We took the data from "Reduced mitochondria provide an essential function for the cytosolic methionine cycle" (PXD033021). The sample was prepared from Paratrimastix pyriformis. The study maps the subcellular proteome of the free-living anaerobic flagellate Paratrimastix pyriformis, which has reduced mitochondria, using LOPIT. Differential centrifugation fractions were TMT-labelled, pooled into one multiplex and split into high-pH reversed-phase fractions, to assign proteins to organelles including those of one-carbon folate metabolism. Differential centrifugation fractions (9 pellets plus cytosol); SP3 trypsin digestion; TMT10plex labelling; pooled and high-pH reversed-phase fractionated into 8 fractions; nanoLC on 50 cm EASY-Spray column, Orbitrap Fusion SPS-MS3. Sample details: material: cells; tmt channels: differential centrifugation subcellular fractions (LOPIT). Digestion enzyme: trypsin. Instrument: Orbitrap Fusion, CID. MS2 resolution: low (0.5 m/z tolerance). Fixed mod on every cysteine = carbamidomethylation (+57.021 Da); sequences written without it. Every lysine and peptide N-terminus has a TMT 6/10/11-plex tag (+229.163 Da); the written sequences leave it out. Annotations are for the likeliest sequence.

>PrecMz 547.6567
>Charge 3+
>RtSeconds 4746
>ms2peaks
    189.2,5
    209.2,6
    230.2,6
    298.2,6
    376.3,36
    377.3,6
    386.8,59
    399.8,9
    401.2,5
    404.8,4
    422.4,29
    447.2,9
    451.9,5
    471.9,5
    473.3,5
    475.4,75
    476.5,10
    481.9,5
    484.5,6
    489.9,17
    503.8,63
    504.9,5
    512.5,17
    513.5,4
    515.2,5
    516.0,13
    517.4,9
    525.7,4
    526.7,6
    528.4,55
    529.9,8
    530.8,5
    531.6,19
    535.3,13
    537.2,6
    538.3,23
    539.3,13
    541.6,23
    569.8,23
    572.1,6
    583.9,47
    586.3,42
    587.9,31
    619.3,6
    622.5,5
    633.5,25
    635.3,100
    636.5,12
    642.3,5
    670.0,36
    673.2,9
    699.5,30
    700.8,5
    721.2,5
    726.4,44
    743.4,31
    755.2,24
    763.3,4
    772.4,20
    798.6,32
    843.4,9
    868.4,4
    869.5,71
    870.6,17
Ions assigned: y1 +K at 376.3, y2 +V at 475.4, y3 +C at 635.3, y4 +H at 772.4, y4^2 at 386.8, y5 +A at 843.4, y5^2 at 422.4, y6^2 +V at 471.9, y7^2 +L at 528.4, y9^2 +ID at 642.3, b4 at 699.5, b5 +V at 798.6, b5^2 at 399.8, b6 +A at 869.5, b7^2 +H at 503.8, b8^2 +C at 583.9, b3 or y8^2 at 586.3, b9^2 or y9-H2O^2 at 633.5, y1 13C at 377.3, y2 13C at 476.5, y3 13C at 636.5, b6 13C at 870.6
Sequences that fit:
* QIDLVAHCVK (confidence 0.99)
Modified residues: only the fixed ones
Elemental formula: C67[13C]8H127N17[15N]2O19S
Calculated mass: 1639.9485 Da
Precursor mass error: -0.2 ppm
Bonds covered: 8 of 9
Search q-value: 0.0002
From protein: E3 ubiquitin-protein ligase HERC2 (PAPYR_6903, A0ABQ8UH86)
Neutral mass: 1639.948 Da